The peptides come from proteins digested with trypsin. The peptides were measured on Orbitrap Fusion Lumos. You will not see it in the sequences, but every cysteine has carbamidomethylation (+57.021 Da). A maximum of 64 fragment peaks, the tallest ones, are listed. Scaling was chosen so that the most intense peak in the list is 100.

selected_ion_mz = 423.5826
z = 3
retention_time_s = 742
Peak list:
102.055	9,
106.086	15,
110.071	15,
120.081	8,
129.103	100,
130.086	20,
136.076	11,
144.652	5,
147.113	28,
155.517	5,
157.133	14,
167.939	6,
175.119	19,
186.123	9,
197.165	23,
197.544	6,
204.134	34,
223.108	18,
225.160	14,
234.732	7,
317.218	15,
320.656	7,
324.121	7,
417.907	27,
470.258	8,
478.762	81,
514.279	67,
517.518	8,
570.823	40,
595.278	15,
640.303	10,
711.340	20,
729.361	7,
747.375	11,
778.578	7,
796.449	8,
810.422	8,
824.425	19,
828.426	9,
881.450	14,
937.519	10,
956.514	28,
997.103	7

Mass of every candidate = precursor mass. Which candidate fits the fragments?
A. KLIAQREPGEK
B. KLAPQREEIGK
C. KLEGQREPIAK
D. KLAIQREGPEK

Chosen: B (KLAPQREEIGK).

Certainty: high, 99%
Matched peaks:
mz,ion
102.055,imm E
129.103,y1-H2O
130.086,y1-NH3
147.113,y1
186.123,y2-H2O
204.134,y2
225.160,b2-NH3
317.218,y3
417.907,prec-NH3^3+
478.762,y8^2+
514.279,y9^2+
570.823,y10^2+
640.303,int PQREE
956.514,y8